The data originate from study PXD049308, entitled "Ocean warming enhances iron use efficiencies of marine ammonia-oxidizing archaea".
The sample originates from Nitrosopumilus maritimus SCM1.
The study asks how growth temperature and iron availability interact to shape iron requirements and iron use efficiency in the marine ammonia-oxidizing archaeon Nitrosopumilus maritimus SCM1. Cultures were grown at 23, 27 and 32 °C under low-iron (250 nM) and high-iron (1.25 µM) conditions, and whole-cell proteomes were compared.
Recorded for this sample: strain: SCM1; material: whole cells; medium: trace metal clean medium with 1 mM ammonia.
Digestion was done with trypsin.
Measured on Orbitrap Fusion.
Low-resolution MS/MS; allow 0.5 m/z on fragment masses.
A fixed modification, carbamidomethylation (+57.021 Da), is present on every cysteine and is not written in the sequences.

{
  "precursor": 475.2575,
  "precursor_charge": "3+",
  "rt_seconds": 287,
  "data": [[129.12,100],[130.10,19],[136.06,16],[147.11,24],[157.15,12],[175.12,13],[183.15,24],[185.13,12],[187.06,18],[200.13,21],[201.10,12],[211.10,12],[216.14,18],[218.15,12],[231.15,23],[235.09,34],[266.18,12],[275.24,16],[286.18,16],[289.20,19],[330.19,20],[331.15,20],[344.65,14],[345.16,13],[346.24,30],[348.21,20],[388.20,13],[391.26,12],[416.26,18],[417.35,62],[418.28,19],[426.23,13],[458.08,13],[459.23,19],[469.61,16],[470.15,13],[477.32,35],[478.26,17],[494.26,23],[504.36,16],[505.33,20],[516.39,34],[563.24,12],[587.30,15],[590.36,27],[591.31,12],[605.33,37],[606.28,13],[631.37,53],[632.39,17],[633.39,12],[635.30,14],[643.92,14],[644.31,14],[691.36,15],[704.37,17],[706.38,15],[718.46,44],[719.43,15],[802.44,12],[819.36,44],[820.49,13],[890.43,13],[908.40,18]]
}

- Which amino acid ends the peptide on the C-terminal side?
  Lysine (K)

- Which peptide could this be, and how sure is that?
  - EYGSRLITNKDK (almost certain, 99%)

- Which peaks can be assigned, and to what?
  129.12 → y1-H2O
136.06 → imm(Y)
147.11 → y1
416.26 → y7^2
494.26 → y8^2
504.36 → y4
587.30 → y5-H2O
605.33 → y5
606.28 → y5 M+1
706.38 → b6
718.46 → y6
719.43 → y6 M+1
819.36 → b7
820.49 → b7 M+1

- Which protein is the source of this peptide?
  tRNA methyltransferase complex GCD14 subunit (Nmar_0690, A9A497), residues 46 to 57.

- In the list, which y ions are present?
  y1, y4, y5, y6, y7 and y8.

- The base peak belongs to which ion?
  That's y1-H2O at m/z 129.12, in other words the last residue (K), charge 1+ after loss of water.